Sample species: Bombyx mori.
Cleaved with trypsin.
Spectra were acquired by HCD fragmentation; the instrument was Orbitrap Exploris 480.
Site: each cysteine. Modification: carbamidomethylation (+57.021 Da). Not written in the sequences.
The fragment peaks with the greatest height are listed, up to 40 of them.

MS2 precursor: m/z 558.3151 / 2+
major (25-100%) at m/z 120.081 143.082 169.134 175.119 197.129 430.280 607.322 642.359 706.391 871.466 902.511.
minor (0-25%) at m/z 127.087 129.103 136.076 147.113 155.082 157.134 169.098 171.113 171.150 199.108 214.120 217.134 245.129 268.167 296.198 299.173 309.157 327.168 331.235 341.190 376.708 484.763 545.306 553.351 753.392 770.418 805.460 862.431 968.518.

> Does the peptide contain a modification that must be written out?
Nope.

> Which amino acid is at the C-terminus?
Arginine, R.

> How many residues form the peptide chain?
It contains 11 residues.

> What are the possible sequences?
AAAPVVPTYAR - 0.99

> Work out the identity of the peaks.
m/z 136.076: imm(Y)
m/z 143.082: b2
m/z 175.119: y1
m/z 214.120: b3
m/z 268.167: int. APV
m/z 296.198: int. PVV
m/z 607.322: y5
m/z 706.391: y6
m/z 805.460: y7
m/z 902.511: y8

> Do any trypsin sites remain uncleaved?
No site was missed.